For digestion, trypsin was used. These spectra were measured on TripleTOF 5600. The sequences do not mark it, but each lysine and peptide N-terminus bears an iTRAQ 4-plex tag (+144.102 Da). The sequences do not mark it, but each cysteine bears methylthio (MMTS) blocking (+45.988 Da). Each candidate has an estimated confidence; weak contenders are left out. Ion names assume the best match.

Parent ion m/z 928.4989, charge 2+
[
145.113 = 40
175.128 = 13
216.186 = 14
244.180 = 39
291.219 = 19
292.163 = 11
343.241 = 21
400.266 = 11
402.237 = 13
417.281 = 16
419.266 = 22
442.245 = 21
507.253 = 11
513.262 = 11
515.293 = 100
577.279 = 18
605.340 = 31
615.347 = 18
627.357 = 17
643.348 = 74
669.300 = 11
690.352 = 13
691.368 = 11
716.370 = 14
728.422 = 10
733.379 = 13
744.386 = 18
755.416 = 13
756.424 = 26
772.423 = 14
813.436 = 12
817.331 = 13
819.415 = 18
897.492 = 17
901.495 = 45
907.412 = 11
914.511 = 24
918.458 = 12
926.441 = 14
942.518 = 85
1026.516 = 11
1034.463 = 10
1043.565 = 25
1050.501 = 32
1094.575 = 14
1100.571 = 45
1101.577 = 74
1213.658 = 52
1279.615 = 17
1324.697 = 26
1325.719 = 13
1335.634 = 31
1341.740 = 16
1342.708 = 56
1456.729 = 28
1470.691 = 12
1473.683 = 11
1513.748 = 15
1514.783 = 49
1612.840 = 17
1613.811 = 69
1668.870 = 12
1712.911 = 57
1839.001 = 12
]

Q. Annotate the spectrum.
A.
216.19 a(1)
244.18 b(1)
343.24 b(2)
400.27 b(3)
515.29 b(4)
643.35 b(5)
756.42 b(6)
897.49 b(8)-NH3
914.51 b(8)
942.52 y(9)
1026.52 y(10)-NH3
1043.57 y(10)
1094.58 b(10)-H2O
1100.57 y(11)
1213.66 y(12)
1324.70 y(13)-NH3
1341.74 y(13)
1456.73 y(14)
1513.75 y(15)
1612.84 y(16)

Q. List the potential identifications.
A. VVGDQIGTPTWAAGLAR (0.99)

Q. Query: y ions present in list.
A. y9, y10, y11, y12, y13, y14, y15 and y16.

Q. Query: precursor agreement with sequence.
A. From the calculated m/z, 928.5110, an error of -13.0 ppm follows.